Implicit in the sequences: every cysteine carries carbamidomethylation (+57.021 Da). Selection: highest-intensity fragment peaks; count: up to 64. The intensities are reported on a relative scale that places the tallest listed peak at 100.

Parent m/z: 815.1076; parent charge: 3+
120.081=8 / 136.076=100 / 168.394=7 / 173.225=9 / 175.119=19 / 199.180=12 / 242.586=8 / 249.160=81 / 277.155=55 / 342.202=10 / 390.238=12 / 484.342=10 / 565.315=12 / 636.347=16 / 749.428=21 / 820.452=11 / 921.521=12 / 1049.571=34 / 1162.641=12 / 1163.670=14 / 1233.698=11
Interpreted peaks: 175.119 [y1], 565.315 [y4], 636.347 [y5], 749.428 [y6], 820.452 [y7], 921.521 [y8], 1049.571 [y10], 1162.641 [y11], 1233.698 [y12], 277.155 [b2], 390.238 [b3], 249.160 [a2], 342.202 [int. LID], 136.076 [immonium Y]
Candidate peptides:
1. LYLIDLGNGHNALGATALAQVYR, near certain
Modified residues: none
Molecular formula: C110H175N31O32
Monoisotopic mass: 2442.3019 Da
Precursor mass error: -0.4 ppm
Matched intensity: 86%
Backbone bonds with an ion: 11 of 22
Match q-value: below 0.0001
Protein match: Phosphoribosylformylglycinamidine synthase (purL, B4EZW3)
Residues: 827-849
Species: Proteus mirabilis
Measured neutral mass: 2442.301 Da
Stretches of unproven order: L1-Y2, I4-N11, G14-A15, Q20-Y22

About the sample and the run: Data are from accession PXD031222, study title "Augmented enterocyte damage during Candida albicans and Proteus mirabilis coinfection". Organisms in this study: Candida albicans and Proteus mirabilis HI4320. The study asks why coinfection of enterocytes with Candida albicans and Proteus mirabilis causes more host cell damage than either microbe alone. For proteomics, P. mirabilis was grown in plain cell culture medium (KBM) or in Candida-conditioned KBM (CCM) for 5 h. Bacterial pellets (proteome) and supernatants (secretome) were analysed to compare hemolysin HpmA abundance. Experimental condition: strain: HI4320; medium: KBM cell culture medium; treatment: none (unconditioned medium); time: 5 h. The protein sample was treated with trypsin for digestion. Spectrometer: Q Exactive HF.